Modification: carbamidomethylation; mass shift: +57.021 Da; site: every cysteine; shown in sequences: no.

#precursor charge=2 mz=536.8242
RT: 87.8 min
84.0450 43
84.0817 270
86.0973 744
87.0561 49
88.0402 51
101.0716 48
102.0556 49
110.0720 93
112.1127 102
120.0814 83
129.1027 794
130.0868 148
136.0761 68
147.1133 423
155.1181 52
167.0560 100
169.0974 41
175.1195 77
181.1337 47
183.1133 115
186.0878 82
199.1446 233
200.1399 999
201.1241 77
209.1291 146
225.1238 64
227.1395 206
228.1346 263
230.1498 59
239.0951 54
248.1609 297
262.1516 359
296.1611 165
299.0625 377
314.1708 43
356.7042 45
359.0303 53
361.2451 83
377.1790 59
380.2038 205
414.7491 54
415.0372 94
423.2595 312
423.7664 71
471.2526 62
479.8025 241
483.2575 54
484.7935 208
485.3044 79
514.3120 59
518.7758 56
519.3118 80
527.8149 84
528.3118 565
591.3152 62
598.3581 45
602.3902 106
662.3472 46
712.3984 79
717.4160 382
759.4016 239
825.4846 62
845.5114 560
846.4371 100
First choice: NLKDLQLTK
Reliability: 0.99
Mods: none; Elemental formula: C47H85N13O15; Precursor mass error: +4.7 ppm; Share of listed intensity explained: 62%; Cleavages seen: 7 of 8; Source protein: Large ribosomal subunit protein eL14 (rpl-14, Q9XVE9); Position in protein: 51-59; Protein's organism: Caenorhabditis elegans; Precursor neutral mass: 1071.634 Da; Order not shown by the fragments: L5-Q6
Fragment annotation:
84.0450 43 imm Q-NH3
84.0817 270 imm K-NH3
86.0973 744 imm L/I
87.0561 49 a(1)
88.0402 51 imm D
101.0716 48 imm Q
102.0556 49 unknown
110.0720 93 unknown
112.1127 102 unknown
120.0814 83 unknown
129.1027 794 y(1)-H2O
130.0868 148 y(1)-NH3
136.0761 68 unknown
147.1133 423 y(1)
155.1181 52 unknown
167.0560 100 unknown
169.0974 41 unknown
175.1195 77 unknown
181.1337 47 unknown
183.1133 115 unknown
186.0878 82 unknown
199.1446 233 unknown
200.1399 999 a(2)
201.1241 77 unknown
209.1291 146 unknown
225.1238 64 unknown
227.1395 206 unknown
228.1346 263 b(2)
230.1498 59 y(2)-H2O
239.0951 54 unknown
248.1609 297 y(2)
262.1516 359 unknown
296.1611 165 unknown
299.0625 377 unknown
314.1708 43 unknown
356.7042 45 b(6)++
359.0303 53 unknown
361.2451 83 y(3)
377.1790 59 unknown
380.2038 205 unknown
414.7491 54 y(7)-NH3++
415.0372 94 unknown
423.2595 312 y(7)++
423.7664 71 unknown
471.2526 62 b(4)
479.8025 241 y(8)++
483.2575 54 unknown
484.7935 208 unknown
485.3044 79 unknown
514.3120 59 unknown
518.7758 56 unknown
519.3118 80 unknown
527.8149 84 precursor-H2O++
528.3118 565 precursor-NH3++
591.3152 62 unknown
598.3581 45 unknown
602.3902 106 y(5)
662.3472 46 unknown
712.3984 79 b(6)
717.4160 382 y(6)
759.4016 239 unknown
825.4846 62 b(7)
845.5114 560 y(7)
846.4371 100 unknown

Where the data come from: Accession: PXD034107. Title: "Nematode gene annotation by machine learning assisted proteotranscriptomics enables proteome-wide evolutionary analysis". Species of origin: Caenorhabditis elegans. The sample: fraction: gel slice 7. The proteins underwent trypsin digestion. Spectra were acquired by HCD fragmentation; the instrument was Q Exactive.